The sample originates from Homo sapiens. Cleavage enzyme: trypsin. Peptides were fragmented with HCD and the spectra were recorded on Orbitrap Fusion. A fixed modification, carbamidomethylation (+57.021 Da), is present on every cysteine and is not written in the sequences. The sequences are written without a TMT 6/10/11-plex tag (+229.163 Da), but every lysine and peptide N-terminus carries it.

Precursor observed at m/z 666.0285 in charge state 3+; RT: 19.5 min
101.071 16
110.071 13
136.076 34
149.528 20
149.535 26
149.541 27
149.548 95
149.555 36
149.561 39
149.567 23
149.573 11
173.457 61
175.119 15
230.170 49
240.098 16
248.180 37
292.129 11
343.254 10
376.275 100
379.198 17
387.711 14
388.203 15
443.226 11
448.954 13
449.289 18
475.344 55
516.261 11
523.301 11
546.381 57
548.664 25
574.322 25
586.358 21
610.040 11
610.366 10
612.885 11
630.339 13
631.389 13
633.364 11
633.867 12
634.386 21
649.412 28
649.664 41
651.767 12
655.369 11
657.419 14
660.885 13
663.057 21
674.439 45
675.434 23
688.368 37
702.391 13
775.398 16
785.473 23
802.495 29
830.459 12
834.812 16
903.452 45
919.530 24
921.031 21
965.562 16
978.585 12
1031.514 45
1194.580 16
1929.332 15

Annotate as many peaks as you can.
101.07 imm Q | 136.08 imm Y | 230.17 whole tag | 343.25 b1 | 376.28 y1 | 475.34 y2 | 546.38 y3 | 574.32 b3 | 657.42 y4-NH3 | 674.44 y4 | 688.37 b4 | 775.40 b5 | 785.47 y5-NH3 | 802.50 y5 | 903.45 b6 | 965.56 y6 | 1031.51 b7 | 1194.58 b8

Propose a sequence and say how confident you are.
ICANSQQYQQAVK (confidence 0.99)

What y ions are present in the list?
y1, y2, y3, y4, y5 and y6.